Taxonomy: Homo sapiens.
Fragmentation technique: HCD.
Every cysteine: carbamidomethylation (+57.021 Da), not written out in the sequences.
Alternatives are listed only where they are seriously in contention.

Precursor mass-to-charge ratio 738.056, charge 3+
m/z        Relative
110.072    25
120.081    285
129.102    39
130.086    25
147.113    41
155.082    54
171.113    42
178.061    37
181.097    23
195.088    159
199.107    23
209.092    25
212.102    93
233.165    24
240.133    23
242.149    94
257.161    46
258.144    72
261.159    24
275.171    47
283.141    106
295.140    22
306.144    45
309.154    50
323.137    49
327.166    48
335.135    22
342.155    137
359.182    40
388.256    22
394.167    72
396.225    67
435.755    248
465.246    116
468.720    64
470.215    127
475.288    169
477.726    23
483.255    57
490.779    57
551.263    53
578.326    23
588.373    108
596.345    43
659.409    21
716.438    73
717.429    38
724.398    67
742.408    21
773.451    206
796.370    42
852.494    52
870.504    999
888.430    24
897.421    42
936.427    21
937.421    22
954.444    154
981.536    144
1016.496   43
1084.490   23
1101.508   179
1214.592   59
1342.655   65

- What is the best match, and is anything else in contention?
  #1 GHFQPTQTGFLQPGGALSLQK (almost certain, 99%)

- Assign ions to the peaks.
  immonium H 110.072, immonium F 120.081, y1-H2O 129.102, y1-NH3 130.086, y1 147.113, int(PG) 155.082, int(PT-CO) 171.113, int(PT-H2O) 181.097, b2 195.088, int(PT) 199.107, int(PGG) 212.102, int(FL-CO) 233.165, int(LQ) 242.149, y2-H2O 257.161, y2-NH3 258.144, int(FL) 261.159, y2 275.171, int(QPG) 283.141, int(TGF) 306.144, int(QPT-H2O) 309.154, int(QPT) 327.166, b3 342.155, y3 388.256, int(LQPG) 396.225, y9^2 435.755, b9-H2O^2 468.720, b4 470.215, y4 475.288, b9^2 477.726, int(PGGALS) 483.255, y10-H2O^2 490.779, b10^2 551.263, y5 588.373, y6 659.409, y7 716.438, y8 773.451, b7 796.370, y9-H2O 852.494, y9 870.504, b8 897.421, b9-H2O 936.427, b9-NH3 937.421, b9 954.444, y10-NH3 981.536, b10-NH3 1084.490, b10 1101.508, b11 1214.592, b12 1342.655

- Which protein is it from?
  G protein pathway suppressor 2 (GPS2, Q13227), residues 234 to 254.

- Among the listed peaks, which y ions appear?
  y1, y2, y3, y4, y5, y6, y7, y8 and y9.